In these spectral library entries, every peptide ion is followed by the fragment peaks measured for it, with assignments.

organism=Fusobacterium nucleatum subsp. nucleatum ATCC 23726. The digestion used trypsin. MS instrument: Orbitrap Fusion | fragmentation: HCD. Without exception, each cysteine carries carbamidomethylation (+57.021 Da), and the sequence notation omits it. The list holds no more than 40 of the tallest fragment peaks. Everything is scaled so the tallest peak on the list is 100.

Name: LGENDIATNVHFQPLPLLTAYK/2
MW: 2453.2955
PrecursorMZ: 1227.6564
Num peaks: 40
159.092 16
173.450 37
173.459 15
183.149 27 internal PL-CO
211.144 39 internal PL
310.177 60 y(2)
324.229 20 internal LPL
343.162 16 internal NDI
381.214 34 y(3)
407.266 30
414.199 16 b(4)
416.143 32 internal GEND
421.282 16 internal PLPL
425.277 16 internal PLLT
482.262 53 y(4)
484.206 21
511.216 18 b(5)-H2O
512.200 16 b(5)-NH3
529.226 61 b(5)
595.346 36 y(5)
597.290 23
727.352 14
750.379 16
798.391 18
805.484 83 y(7)
975.523 29
1015.620 63 y(9)
1027.507 18 b(10)
1126.654 21 y(10)-NH3
1164.565 31 b(11)
1290.748 17 y(11)
1311.634 19 b(12)
1427.806 32 y(12)
1428.807 37 y(12) isotope
1435.719 100
1439.694 38 b(13)
1506.757 48
1637.796 28
1649.828 21 b(15)
1824.877 20
Certainty: confident

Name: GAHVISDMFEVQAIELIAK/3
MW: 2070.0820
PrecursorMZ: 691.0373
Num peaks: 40
157.134 15 internal AI-CO
173.454 48
185.129 23 internal AI
185.165 17
199.181 25
201.124 18 y(2)-NH3
215.140 24 internal IE-CO
217.137 26
218.150 48 y(2)
228.135 20 internal VQ
233.165 21
243.135 47 internal IE
266.125 58 b(3)
277.119 28 internal FE
314.172 38 internal AIE
315.203 21
331.235 28 y(3)
337.199 16 a(4)
356.219 30 internal IEL
365.194 69 b(4)
425.205 22
427.256 40 internal AIEL
434.270 15 y(8)-H2O²⁺
442.231 21 internal QAIE
444.319 29 y(4)
478.278 38 b(5)
555.314 21
573.362 34 y(5)
602.315 16
680.337 67 b(7)
686.446 39 y(6)
701.384 17
752.347 17
757.483 62 y(7)
811.378 100 b(8)
868.517 30 y(8)-NH3
885.543 34 y(8)
958.446 46 b(9)
984.611 16 y(9)
1087.489 57 b(10)
Certainty: confident